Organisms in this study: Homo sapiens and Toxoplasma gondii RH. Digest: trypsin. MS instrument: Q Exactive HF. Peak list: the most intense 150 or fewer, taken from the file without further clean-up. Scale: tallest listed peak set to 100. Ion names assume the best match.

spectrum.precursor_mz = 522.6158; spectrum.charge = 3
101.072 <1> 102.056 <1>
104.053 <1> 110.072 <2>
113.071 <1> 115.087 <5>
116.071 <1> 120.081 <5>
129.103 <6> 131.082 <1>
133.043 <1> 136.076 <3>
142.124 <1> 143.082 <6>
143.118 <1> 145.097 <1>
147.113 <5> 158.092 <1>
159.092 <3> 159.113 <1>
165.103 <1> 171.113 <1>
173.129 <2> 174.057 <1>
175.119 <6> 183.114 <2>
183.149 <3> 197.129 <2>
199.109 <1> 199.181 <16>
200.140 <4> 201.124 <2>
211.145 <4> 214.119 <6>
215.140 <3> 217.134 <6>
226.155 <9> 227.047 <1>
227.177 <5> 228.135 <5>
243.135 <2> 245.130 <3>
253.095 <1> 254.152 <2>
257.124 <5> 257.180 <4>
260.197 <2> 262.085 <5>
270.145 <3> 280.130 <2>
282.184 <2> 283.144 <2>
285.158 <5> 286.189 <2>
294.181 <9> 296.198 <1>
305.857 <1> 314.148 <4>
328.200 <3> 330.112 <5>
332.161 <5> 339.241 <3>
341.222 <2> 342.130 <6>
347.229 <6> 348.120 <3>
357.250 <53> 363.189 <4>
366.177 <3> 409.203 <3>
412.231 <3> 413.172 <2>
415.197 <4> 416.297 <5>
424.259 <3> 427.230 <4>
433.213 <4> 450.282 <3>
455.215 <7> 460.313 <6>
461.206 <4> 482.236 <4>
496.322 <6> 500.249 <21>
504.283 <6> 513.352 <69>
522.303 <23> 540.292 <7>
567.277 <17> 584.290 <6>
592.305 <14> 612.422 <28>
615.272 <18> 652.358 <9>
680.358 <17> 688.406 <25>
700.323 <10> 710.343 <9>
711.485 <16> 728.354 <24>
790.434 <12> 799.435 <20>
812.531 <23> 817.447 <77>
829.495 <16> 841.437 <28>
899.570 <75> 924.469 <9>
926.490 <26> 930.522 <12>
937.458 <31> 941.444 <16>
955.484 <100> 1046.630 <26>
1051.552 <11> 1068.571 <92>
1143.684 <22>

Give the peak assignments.
y8 = 955.484, y9 = 1068.571, y7 = 841.437, y6 = 728.354, y4 = 500.249, y5 = 615.272, y9-17 = 1051.552, y6-18 = 710.343, b2 = 143.082, y1-18 = 129.103, b3 = 214.119, y1 = 147.113, int AAN = 257.124, a2 = 115.087, b4 = 285.158, y3 = 363.189, y4-18 = 482.236, int LDH = 366.177, int INL = 341.222, Imm-H = 110.072

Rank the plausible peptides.
AAAANVINLLDHTDK
Confidence: very strong